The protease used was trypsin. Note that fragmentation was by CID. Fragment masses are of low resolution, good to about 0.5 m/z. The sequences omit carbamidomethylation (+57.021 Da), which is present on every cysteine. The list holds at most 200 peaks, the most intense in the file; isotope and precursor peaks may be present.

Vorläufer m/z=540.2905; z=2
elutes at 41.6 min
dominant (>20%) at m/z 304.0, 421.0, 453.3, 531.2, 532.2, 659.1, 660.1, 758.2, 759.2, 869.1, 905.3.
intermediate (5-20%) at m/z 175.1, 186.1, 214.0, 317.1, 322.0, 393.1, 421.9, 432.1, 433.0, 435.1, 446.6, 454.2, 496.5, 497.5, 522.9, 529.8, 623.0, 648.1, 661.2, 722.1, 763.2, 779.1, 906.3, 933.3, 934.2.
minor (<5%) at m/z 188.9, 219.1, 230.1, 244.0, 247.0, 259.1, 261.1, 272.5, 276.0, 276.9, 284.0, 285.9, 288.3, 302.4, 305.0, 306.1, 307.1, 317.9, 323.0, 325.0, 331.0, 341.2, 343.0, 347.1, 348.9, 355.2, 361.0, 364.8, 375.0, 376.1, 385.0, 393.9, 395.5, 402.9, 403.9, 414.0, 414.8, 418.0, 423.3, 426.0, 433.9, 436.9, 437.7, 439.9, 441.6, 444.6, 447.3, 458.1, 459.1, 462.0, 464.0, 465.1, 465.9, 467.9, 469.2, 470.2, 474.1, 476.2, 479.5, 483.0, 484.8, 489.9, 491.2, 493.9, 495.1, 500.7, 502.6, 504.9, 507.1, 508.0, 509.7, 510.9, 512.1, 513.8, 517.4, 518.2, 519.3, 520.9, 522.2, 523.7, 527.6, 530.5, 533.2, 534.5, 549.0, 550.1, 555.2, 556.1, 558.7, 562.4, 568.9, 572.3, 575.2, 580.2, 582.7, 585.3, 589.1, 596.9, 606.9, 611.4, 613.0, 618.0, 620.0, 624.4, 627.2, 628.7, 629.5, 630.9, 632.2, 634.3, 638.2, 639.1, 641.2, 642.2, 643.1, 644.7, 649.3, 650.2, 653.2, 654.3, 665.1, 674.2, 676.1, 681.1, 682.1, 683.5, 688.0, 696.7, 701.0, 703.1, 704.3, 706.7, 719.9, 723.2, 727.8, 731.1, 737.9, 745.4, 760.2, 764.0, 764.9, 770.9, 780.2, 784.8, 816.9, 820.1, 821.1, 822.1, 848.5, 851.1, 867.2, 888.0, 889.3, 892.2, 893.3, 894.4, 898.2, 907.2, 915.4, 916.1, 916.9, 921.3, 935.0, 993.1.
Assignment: SSFVQVDGIK (prob. 0.99)
Modifications: none; Elemental formula: C48H78N12O16; Theoretical neutral mass: 1078.5659 Da; Matched intensity: 47%; Cleavages seen: 6 of 9; Precursor neutral mass: 1078.566 Da; Order not fixed by the main ion series: Q5-V6, G8-I9
Peak annotations: 317.1: y3 +GIK, 432.1: y4 +D, 659.1: y6 +QV, 758.2: y7 +V, 905.3: y8 +F, 453.3: y8^2+, 322.0: b3 +SSF, 421.0: b4 +V, 648.1: b6 +QV, 763.2: b7 +D, 933.3: b9 +GI, 641.2: y6-H2O, 304.0: b3-H2O, 402.9: b4-H2O, 393.1: a4, 403.9: b4-H2O M+1, 421.9: b4 M+1, 642.2: y6-H2O M+1, 660.1: y6 M+1, 759.2: y7 M+1, 906.3: y8 M+1, 934.2: b9 M+1